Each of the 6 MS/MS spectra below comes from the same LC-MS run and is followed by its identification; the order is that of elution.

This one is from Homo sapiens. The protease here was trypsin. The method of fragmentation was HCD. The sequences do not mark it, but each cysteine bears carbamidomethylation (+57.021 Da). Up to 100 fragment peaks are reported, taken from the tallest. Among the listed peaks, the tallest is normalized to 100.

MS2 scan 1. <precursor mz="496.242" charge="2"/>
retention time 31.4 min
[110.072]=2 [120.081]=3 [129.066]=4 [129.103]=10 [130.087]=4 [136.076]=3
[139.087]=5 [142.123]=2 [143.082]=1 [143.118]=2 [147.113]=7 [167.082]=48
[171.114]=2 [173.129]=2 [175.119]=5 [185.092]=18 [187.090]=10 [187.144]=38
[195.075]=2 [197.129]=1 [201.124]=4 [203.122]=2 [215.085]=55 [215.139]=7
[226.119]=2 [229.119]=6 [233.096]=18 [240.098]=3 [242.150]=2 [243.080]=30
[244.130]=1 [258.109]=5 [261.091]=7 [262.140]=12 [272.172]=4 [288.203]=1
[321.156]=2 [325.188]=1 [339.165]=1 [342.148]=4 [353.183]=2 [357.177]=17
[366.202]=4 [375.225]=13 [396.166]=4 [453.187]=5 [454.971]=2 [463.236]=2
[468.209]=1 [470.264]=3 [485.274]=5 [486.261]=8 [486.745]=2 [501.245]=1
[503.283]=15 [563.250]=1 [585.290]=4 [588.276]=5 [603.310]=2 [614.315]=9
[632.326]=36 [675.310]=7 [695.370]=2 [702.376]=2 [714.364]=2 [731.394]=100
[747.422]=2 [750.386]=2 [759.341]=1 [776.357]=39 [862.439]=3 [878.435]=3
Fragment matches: 147.11 y1, 262.14 y2, 375.23 y3, 503.28 y4, 632.33 y5, 731.39 y6, 366.20 y6^2, 862.44 y7, 261.09 b2, 129.10 y1-18, 130.09 y1-17, 244.13 y2-18, 485.27 y4-18, 486.26 y4-17, 614.32 y5-18, 714.36 y6-17, 243.08 b2-18, 342.15 b3-18, 233.10 a2, 201.12 int(VE-28), 229.12 int(VE), 240.10 int(EQ-18), 242.15 int(QL), 258.11 int(EQ), 339.17 int(VEQ-18), 357.18 int(VEQ), 470.26 int(VEQL)
Assignment: (+42.01)-SMVEQLDK - high
Source protein: BRCA2 and CDKN1A-interacting protein (BCCIP, Q9P287)
Residues: 160-167
Protein's organism: Homo sapiens
Neutral mass: 990.469 Da
Order not shown by the fragments: none

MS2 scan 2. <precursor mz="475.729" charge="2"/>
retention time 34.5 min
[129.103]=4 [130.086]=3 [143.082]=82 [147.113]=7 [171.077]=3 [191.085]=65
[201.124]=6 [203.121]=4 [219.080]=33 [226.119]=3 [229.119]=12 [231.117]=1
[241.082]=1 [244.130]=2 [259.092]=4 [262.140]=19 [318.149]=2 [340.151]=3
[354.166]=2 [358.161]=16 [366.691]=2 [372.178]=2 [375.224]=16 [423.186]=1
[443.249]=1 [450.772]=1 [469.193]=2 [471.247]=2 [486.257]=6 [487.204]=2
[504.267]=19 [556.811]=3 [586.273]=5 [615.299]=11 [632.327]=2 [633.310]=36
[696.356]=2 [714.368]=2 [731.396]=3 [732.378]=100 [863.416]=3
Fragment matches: 147.11 y1, 262.14 y2, 375.22 y3, 504.27 y4, 633.31 y5, 732.38 y6, 366.69 y6^2, 863.42 y7, 219.08 b2, 318.15 b3, 129.10 y1-18, 130.09 y1-17, 244.13 y2-18, 486.26 y4-18, 615.30 y5-18, 714.37 y6-18, 191.09 a2, 201.12 int(VE-28), 203.12 int(MV-28), 229.12 int(VE), 231.12 int(MV), 241.08 int(EQ(+0.98)-18), 259.09 int(EQ(+0.98)), 340.15 int(VEQ(+0.98)-18), 354.17 int(EQ(+0.98)L-18), 358.16 int(VEQ(+0.98)), 372.18 int(EQ(+0.98)L), 471.25 int(VEQ(+0.98)L), 487.20 int(EQ(+0.98)LD)
Assignment: SMVEQ(+0.98)LDK - high
Source protein: BRCA2 and CDKN1A-interacting protein (BCCIP, Q9P287)
Residues: 160-167
Protein's organism: Homo sapiens
Neutral mass: 949.443 Da
Order not shown by the fragments: none

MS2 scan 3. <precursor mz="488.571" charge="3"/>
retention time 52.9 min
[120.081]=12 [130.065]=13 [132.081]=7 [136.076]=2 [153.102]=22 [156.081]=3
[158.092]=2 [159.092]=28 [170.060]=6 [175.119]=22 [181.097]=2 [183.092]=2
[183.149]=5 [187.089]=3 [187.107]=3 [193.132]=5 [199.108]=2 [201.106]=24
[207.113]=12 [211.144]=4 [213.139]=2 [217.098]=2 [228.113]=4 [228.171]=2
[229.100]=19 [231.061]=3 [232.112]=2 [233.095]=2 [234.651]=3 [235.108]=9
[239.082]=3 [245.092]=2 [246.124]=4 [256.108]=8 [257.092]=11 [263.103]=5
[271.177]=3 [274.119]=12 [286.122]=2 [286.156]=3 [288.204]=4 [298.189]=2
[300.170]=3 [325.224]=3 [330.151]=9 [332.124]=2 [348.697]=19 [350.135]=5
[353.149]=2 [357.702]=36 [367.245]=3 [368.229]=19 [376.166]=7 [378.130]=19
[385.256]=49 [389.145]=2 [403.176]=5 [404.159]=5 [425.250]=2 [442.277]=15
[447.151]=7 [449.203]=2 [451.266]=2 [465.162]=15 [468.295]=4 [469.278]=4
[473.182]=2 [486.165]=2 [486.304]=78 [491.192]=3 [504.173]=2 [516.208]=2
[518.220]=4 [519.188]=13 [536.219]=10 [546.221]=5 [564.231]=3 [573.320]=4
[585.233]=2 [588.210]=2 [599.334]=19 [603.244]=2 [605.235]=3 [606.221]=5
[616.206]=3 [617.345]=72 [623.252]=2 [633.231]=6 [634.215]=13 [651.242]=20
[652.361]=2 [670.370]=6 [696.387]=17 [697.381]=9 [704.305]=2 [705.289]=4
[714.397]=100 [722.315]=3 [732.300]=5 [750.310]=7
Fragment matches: 175.12 y1, 288.20 y2, 385.26 y3, 193.13 y3^2, 486.30 y4, 617.35 y5, 714.40 y6, 357.70 y6^2, 274.12 b2, 536.22 b4, 651.24 b5, 750.31 b6, 158.09 y1-17, 271.18 y2-17, 367.25 y3-18, 368.23 y3-17, 468.30 y4-18, 469.28 y4-17, 234.65 y4-18^2, 599.33 y5-18, 300.17 y5-18^2, 696.39 y6-18, 348.70 y6-18^2, 256.11 b2-18, 403.18 b3-18, 633.23 b5-18, 732.30 b6-18, 246.12 a2, 722.32 a6, 181.10 int(TP-18), 183.15 int(PL-28), 199.11 int(TP), 201.11 int(PM-28), 207.11 int(SF-28), 211.14 int(PL), 217.10 int(SF-18), 229.10 int(PM), 231.06 int(DD), 233.10 int(MT), 235.11 int(SF), 263.10 int(FD), 330.15 int(PMT), 332.12 int(SFD-18), 350.14 int(SFD), 378.13 int(FDD), 465.16 int(SFDD), 120.08 imm(F), 159.09 imm(W)
Assignment: WSFDDVPMTPLR - high
Source protein: BRCA2 and CDKN1A-interacting protein (BCCIP, Q9P287)
Residues: 280-291
Protein's organism: Homo sapiens
Neutral mass: 1462.691 Da
Order not shown by the fragments: W1-S2, F3-D4

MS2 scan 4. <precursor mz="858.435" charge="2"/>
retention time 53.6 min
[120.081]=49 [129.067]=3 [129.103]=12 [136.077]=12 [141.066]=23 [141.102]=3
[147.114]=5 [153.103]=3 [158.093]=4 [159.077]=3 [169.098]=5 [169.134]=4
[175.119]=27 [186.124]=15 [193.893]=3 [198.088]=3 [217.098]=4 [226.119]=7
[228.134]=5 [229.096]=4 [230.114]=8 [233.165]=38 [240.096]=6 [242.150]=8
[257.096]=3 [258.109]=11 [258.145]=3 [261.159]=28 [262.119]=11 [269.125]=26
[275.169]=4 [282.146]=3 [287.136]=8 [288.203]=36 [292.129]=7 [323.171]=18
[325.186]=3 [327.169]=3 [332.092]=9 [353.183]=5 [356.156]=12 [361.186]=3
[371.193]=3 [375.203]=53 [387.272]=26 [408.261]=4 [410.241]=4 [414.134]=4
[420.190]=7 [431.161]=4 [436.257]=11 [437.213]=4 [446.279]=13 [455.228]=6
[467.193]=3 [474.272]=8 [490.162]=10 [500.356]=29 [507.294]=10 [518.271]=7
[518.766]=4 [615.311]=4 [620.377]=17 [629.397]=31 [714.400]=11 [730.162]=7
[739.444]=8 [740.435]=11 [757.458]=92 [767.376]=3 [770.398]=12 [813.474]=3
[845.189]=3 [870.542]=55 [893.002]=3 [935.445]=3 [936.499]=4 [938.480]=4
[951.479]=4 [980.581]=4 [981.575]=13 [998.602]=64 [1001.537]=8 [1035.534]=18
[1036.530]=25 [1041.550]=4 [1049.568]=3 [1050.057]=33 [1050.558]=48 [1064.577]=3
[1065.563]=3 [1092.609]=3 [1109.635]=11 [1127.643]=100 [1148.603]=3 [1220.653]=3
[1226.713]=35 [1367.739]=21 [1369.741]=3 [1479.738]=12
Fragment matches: 175.12 y1, 288.20 y2, 387.27 y3, 500.36 y4, 629.40 y5, 757.46 y6, 870.54 y7, 998.60 y8, 1127.64 y9, 1226.71 y10, 158.09 y1-17, 739.44 y6-18, 740.44 y6-17, 980.58 y8-18, 981.58 y8-17, 1109.64 y9-18, 230.11 int(TQ), 240.10 int(EQ-18), 242.15 int(QI), 258.11 int(EQ), 353.18 int(EQI-18), 371.19 int(EQI)
Assignment: (+43.01)-GTQCVEQIQELVLR - fairly high
Source protein: BRCA2 and CDKN1A-interacting protein (BCCIP, Q9P287)
Residues: 138-151
Protein's organism: Homo sapiens
Neutral mass: 1714.855 Da
Order not shown by the fragments: G1-C4

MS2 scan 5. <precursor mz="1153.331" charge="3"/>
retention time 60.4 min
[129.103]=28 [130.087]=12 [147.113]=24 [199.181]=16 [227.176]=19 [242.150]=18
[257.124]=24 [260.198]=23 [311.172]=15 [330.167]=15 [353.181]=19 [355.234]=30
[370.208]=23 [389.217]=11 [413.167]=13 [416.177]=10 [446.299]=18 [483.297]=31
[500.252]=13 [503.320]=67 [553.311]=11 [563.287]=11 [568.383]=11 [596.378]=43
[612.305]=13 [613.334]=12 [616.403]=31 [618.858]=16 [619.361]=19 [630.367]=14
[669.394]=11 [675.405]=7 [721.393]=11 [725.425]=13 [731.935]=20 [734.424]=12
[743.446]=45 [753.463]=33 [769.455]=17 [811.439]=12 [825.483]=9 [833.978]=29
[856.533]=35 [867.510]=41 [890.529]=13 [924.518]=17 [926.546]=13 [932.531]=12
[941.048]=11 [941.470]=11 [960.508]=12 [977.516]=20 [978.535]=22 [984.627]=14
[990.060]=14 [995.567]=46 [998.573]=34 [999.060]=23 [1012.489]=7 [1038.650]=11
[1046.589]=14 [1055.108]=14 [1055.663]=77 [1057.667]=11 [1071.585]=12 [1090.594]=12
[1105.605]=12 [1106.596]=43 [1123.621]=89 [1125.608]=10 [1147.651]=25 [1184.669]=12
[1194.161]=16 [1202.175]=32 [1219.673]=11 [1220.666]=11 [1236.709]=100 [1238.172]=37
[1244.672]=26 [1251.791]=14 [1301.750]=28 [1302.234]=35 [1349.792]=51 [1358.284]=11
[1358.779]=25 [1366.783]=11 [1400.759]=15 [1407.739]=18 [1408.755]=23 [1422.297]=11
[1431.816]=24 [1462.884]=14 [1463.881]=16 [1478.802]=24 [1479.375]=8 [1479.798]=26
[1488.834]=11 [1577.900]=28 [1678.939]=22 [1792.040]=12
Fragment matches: 147.11 y1, 260.20 y2, 446.30 y4, 503.32 y5, 616.40 y6, 753.46 y7, 867.51 y8, 995.57 y9, 1123.62 y10, 1236.71 y11, 618.86 y11^2, 1349.79 y12, 675.41 y12^2, 1462.88 y13, 731.94 y13^2, 1577.90 y14, 1678.94 y15, 1792.04 y16, 1202.18 y22^2, 1301.75 y24^2, 1358.28 y25^2, 1431.82 y26^2, 227.18 b2, 355.23 b3, 483.30 b4, 596.38 b5, 743.45 b6, 856.53 b7, 984.63 b8, 1055.66 b9, 1251.79 b11, 769.46 b14^2, 833.98 b15^2, 890.53 b16^2, 941.05 b17^2, 998.57 b18^2, 1055.11 b19^2, 129.10 y1-18, 130.09 y1-17, 978.54 y9-17, 1105.61 y10-18, 1106.60 y10-17, 553.31 y10-18^2, 1219.67 y11-17, 725.43 b6-18, 1038.65 b9-17, 932.53 b17-17^2, 990.06 b18-17^2, 1046.59 b19-17^2, 199.18 a2, 568.38 a5, 1147.65 precursor-17^3, 242.15 int(LQ), 257.12 int(QQ), 311.17 int(PVN), 330.17 int(LTD), 370.21 int(LQQ), 389.22 int(QLF), 416.18 int(NTAE), 612.31 int(PVNTAE), 619.36 y11^2+i, 1220.67 y11-17+i, 1358.78 y25^2+i, 1463.88 y13+i
Assignment: LLQQLFLKAPVNTAELTDLLIQQNHIGSVIK - high
Source protein: BRCA2 and CDKN1A-interacting protein (BCCIP, Q9P287)
Residues: 77-107
Protein's organism: Homo sapiens
Neutral mass: 3456.971 Da
Order not shown by the fragments: P10-V11, N12-A14, S28-V29

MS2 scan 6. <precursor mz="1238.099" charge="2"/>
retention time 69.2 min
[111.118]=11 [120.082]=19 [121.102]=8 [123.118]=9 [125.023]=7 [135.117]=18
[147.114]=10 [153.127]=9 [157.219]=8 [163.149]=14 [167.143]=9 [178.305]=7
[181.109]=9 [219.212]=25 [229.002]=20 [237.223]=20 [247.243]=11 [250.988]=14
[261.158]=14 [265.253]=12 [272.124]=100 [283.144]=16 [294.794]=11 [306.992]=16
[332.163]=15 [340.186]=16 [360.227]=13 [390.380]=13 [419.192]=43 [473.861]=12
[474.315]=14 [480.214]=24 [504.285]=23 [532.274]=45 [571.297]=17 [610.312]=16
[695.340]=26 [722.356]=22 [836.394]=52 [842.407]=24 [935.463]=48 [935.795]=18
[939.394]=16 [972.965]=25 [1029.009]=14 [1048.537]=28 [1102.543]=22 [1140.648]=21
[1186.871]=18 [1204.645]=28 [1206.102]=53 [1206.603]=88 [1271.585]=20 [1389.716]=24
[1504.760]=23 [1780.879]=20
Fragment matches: 147.11 y1, 480.21 y4, 722.36 y6, 836.39 y7, 935.46 y8, 1048.54 y9, 1204.65 y11, 1389.72 y13, 1504.76 y14, 1780.88 y16, 1029.01 y18^2, 1102.54 y19^2, 272.12 b3, 419.19 b4, 532.27 b5, 695.34 b6, 842.41 b7, 504.29 a5, 1206.10 precursor-64^2, 261.16 int(FL), 360.23 int(VFL), 571.30 int(FLYF), 120.08 imm(F), 1206.60 precursor-64^2+i
Assignment: DGVFLYFEDNAGVIVNNKGEM(+15.99)K - high
Source protein: Large ribosomal subunit protein uL14 (RPL23, P62829)
Residues: 92-113
Protein's organism: Homo sapiens
Neutral mass: 2474.183 Da
Order not shown by the fragments: D1-V3, N10-A11, G12-V13, N17-K18, G19-M21